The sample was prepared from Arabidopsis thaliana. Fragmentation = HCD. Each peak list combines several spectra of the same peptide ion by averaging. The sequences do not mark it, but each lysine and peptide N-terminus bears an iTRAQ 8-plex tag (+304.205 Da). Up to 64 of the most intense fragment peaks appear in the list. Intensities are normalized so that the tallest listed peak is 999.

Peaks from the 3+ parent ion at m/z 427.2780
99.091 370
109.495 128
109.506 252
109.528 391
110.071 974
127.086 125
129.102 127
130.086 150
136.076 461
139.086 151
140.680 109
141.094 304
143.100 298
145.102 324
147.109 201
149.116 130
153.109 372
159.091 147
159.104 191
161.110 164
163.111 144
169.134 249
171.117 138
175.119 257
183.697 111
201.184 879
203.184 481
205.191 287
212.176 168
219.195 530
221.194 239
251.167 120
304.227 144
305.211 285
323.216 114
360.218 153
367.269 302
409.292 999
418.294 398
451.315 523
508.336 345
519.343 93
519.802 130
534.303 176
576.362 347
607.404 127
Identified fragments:
y1	451.315
b1	418.294
b3	576.362
y2	508.336
cleaved tag	305.211
y3	607.404
b2	519.343
Proposed peptides:
* LTGPVGK	low
* ITGPVGK	low